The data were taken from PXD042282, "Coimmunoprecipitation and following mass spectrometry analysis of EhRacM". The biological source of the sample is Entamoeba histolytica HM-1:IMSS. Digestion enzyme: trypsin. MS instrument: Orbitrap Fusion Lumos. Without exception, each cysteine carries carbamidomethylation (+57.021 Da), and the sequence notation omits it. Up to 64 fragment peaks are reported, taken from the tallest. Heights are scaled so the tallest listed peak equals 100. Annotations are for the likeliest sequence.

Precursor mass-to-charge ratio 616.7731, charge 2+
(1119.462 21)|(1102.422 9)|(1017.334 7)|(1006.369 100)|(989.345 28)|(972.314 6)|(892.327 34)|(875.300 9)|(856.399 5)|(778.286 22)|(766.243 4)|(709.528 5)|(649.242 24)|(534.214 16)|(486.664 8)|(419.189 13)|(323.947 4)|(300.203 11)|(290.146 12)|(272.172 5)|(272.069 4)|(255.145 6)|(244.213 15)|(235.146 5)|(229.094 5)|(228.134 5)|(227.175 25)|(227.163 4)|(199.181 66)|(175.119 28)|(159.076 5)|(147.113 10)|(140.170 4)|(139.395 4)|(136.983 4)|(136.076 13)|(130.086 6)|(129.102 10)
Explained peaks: y1 +R = 175.119, y2 +D = 290.146, y3 +E = 419.189, y4 +D = 534.214, y5 +D = 649.242, y6 +E = 778.286, y7 +N = 892.327, y8 +N = 1006.369, y9 +L = 1119.462, b2 +IL = 227.175, y7-NH3 = 875.300, y8-NH3 = 989.345, y9-NH3 = 1102.422, a2 = 199.181, int. LN = 228.134, int. NN = 229.094
Suggested sequence: ILNNEDDEDR (confidence 99%)
Mods: none | Formula: C48H77N15O23 | Bonds covered: 9 of 9 | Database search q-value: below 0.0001 | Protein: Coatomer subunit delta (EHI_126990, A0A8U0WP69) | Position in protein: 246-255 | Neutral mass: 1231.532 Da | Residues whose order the peaks leave open: none